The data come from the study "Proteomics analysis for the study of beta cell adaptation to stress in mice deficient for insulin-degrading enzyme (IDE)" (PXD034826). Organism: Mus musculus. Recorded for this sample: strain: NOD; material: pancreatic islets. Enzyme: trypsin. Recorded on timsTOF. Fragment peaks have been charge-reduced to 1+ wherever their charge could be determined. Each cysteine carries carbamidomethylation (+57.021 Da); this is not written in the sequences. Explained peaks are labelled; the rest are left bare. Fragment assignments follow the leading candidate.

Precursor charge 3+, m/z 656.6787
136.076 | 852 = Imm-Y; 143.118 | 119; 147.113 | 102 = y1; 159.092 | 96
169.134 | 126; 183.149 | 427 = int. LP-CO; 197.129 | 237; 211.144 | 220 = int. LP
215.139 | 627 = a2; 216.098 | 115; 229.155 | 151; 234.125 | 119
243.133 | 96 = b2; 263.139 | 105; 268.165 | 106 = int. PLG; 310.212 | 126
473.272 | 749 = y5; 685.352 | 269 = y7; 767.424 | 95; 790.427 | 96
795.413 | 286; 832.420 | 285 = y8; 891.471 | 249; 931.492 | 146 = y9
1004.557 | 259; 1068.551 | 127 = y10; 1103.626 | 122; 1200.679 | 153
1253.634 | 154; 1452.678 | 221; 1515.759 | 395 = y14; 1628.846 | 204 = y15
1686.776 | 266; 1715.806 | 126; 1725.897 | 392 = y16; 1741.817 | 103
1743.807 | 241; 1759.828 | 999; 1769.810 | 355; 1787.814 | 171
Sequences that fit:
1. ELPLGVQYHVFPDPAGTK - 0.99
Formula: C92H138N22O26; Matched intensity: 50%; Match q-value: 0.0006; Protein match: Fucose-1-phosphate guanylyltransferase (Fpgt, G5E8F4); Position in protein: 57-74; Species: Mus musculus; Residues the ladder does not order: E1-L2, G5-Y8, P12-D13, P14-T17